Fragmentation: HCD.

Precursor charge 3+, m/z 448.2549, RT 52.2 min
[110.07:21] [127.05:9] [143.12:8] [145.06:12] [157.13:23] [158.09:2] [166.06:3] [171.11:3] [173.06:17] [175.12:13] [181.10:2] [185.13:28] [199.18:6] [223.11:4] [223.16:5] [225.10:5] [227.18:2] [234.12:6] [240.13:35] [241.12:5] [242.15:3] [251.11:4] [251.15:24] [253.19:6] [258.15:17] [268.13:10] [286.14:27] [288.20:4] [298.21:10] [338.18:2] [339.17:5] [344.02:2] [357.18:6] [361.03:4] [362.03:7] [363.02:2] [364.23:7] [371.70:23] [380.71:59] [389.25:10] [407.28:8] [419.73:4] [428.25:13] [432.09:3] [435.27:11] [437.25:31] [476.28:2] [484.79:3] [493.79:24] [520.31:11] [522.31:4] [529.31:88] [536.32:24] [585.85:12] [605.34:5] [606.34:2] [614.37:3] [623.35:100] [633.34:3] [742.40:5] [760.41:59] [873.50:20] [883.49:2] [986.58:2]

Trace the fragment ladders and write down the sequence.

With m/z 448.2549 and charge 3+, the precursor has a neutral mass of 1341.743 Da.

y-ion ladder, read starting at the C-terminus, from H2O plus a proton (19.018):
y1 175.12: +156.10 = R
y2 288.20: +113.08 = L/I
y3 389.25: +101.05 = T
y4 536.32: +147.07 = F
y5 623.35: +87.03 = S
y6 760.41: +137.06 = H
y7 873.50: +113.09 = L/I
y8 986.58: +113.08 = L/I
End of the y ladder to MH+: 356.17 = a stretch of undetermined residues

b ions, from the N-terminus, starting at a proton (1.007):
b2 173.06: +172.05 = perhaps D + G (order unknown)
b3 286.14: +113.08 = L/I
b4 357.18: +71.04 = A

Putting the steps together: <gap 172.05>LALLHSFTLR. This is not a full sequence. Any L could be I.

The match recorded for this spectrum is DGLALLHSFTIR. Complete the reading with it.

Gap 172.05 -> DG (172.048)
Its calculated mass is 1341.740 Da, and the precursor gives 1341.743.

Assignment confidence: 99%
Peaks accounted for: imm(H) = 110.07, int(GL-28) = 143.12, a(2) = 145.06, int(LA-28) = 157.13, y(1)-17 = 158.09, int(GL) = 171.11, b(2) = 173.06, y(1) = 175.12, int(LA) = 185.13, int(LL-28) = 199.18, int(LH-28) = 223.16, int(HS) = 225.10, int(LL) = 227.18, int(GLA) = 242.15, int(LH) = 251.15, a(3) = 258.15, b(3)-18 = 268.13, b(3) = 286.14, y(2) = 288.20, int(LAL) = 298.21, int(LHS) = 338.18, b(4)-18 = 339.17, b(4) = 357.18, int(LLH) = 364.23, y(6)-18(2+) = 371.70, y(6)(2+) = 380.71, y(3) = 389.25, y(7)-18(2+) = 428.25, int(ALLH) = 435.27, y(7)(2+) = 437.25, y(8)-18(2+) = 484.79, y(8)(2+) = 493.79, y(9)-18(2+) = 520.31, y(9)(2+) = 529.31, y(4) = 536.32, y(10)(2+) = 585.85, y(5)-18 = 605.34, y(11)(2+) = 614.37, y(5) = 623.35, y(6)-18 = 742.40, y(6) = 760.41, y(7) = 873.50, y(8) = 986.58